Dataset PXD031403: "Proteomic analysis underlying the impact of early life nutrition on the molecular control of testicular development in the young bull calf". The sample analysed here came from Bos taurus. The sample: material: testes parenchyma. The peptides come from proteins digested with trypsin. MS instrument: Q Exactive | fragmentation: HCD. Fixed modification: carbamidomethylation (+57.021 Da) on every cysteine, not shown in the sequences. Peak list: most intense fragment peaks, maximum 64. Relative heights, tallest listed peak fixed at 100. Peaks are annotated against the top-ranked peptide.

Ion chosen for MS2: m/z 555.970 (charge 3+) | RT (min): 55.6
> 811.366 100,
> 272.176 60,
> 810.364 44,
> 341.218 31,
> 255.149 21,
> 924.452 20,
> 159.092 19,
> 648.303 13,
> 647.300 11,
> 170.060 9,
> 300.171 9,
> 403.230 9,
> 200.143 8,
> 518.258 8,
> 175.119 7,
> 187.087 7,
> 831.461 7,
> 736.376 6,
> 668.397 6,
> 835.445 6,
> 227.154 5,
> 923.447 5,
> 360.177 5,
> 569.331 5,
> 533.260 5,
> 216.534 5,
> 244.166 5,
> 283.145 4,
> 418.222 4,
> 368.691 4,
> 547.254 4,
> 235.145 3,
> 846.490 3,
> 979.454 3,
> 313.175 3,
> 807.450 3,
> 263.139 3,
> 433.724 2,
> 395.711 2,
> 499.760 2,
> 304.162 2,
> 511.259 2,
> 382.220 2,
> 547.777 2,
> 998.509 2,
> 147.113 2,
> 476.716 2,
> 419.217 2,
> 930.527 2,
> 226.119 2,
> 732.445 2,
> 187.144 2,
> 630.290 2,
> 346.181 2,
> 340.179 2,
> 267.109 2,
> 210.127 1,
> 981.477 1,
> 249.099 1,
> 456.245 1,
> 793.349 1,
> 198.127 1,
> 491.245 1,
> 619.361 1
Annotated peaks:
ion	m/z
y1 +K	147.113
y2 +P	244.166
y3 +P	341.218
y4 +D	456.245
y5 +L	569.331
y6 +V	668.397
y7 +Y	831.461
y8 +V	930.527
b3 +GPA	226.119
b4 +R	382.220
b5 +E	511.259
b7 +PQ	736.376
b7++	368.691
b8 +V	835.445
b8++	418.222
b9 +Y	998.509
b9++	499.760
b7-NH3++	360.177
b9-NH3	981.477
b9-NH3++	491.245
a3	198.127
a8	807.450
Plausible peptides:
1. GPAREPQVYVLDPPK (very high)
Modifications: none
Chemical formula: C76H120N20O22
Theoretical neutral mass: 1664.8886 Da
Explained intensity: 20%
Cleavages seen: 11 of 14
Observed mass: 1664.888 Da